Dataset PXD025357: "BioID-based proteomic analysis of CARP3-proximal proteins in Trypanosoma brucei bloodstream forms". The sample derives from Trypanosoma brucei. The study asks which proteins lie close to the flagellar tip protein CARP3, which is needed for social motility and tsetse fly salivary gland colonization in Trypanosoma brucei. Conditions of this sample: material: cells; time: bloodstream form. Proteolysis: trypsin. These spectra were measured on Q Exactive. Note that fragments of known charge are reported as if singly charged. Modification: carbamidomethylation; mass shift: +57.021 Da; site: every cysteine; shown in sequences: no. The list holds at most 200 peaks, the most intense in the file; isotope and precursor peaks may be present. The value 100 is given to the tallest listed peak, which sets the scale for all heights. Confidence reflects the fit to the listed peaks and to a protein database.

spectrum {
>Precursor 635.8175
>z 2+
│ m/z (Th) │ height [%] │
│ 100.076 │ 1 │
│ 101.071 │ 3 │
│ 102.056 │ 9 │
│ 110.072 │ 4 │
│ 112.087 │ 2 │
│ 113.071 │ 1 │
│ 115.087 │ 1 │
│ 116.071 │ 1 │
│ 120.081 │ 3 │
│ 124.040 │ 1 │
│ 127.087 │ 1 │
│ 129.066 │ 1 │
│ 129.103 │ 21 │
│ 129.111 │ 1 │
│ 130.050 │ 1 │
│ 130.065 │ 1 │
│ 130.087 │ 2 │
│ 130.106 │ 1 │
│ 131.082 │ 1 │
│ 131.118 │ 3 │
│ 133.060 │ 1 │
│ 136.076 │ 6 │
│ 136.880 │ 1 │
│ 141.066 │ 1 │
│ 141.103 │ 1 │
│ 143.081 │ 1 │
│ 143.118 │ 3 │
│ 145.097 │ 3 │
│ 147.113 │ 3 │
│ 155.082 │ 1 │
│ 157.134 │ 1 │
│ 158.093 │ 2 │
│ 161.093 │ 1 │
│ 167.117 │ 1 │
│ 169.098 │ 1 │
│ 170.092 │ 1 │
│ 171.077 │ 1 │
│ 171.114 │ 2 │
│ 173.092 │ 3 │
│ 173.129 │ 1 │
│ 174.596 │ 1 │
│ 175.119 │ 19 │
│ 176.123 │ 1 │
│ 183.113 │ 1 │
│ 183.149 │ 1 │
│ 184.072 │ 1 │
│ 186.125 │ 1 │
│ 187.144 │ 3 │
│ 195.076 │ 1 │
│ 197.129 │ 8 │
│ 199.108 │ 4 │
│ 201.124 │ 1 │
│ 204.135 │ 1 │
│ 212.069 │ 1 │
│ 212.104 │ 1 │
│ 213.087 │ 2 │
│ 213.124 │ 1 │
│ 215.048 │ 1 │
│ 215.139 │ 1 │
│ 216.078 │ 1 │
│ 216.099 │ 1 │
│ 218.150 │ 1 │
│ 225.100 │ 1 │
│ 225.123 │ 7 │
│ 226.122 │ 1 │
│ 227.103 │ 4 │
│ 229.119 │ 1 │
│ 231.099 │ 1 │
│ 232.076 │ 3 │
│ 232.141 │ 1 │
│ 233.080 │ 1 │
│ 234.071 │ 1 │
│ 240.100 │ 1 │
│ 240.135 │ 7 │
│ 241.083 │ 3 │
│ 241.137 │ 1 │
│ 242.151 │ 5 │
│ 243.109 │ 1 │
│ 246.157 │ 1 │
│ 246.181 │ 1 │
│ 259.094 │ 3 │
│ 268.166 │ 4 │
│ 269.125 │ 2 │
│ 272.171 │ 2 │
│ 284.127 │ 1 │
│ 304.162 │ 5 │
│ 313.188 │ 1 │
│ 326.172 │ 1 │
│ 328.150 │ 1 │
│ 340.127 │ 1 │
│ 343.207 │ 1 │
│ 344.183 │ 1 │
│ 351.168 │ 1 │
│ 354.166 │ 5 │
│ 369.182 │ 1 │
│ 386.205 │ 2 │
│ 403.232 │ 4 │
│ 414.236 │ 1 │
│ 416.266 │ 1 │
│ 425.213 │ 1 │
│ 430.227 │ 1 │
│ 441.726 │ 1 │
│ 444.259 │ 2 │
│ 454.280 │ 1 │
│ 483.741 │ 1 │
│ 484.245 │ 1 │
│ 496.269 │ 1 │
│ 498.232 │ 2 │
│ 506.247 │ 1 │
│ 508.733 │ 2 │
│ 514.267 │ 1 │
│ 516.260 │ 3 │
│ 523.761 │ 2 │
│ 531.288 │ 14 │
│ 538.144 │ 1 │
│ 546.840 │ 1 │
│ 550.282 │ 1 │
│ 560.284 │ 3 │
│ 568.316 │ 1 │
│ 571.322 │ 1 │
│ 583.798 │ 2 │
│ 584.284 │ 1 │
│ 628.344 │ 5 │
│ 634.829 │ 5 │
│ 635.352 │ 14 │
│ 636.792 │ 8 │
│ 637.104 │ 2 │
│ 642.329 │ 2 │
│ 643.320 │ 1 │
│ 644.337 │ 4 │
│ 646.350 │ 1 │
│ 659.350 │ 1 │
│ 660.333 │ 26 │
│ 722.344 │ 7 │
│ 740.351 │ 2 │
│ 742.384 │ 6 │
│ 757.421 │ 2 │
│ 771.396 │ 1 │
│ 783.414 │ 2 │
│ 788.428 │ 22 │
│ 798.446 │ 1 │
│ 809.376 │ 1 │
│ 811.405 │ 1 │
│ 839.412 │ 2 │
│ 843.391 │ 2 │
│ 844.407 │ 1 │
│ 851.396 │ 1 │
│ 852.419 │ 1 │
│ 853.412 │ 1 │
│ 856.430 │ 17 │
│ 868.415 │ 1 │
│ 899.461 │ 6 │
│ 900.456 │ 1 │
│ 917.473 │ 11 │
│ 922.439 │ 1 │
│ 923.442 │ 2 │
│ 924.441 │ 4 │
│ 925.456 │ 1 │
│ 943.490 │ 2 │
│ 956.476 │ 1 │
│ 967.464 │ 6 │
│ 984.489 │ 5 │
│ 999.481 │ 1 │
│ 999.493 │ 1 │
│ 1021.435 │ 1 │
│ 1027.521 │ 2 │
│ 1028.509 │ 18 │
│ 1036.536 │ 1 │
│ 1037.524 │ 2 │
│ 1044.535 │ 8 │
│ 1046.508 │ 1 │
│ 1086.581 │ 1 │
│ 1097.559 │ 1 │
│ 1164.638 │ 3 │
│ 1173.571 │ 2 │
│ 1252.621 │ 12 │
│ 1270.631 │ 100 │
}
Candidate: [Gln->pyro-Glu]-QLEEKEQVER - secure, 99%
Mods: cyclisation to pyroglutamate on the N-terminus
Chemical formula: C53H87N15O21
Precursor mass error: +0.3 ppm
Protein's organism: Trypanosoma brucei
Fragment assignments: immonium Q 101.071, immonium E 102.056, immonium R-NH3 112.087, y1-NH3 158.093, y1 175.119, y1 iso1 176.123, a2 197.129, b2 225.123, y2 304.162, a3 326.172, b3 354.166, y3-NH3 386.205, y3 403.232, b8++ 484.245, y4-NH3 514.267, y8++ 523.761, y4 531.288, y5-H2O 642.329, y5 660.333, b6-H2O 722.344, b6 740.351, y6-NH3 771.396, y6 788.428, b7 868.415, y7-H2O 899.461, y7-H2O iso1 900.456, y7 917.473, b8 967.464, y8-H2O 1028.509, y8 1046.508, parent 1270.631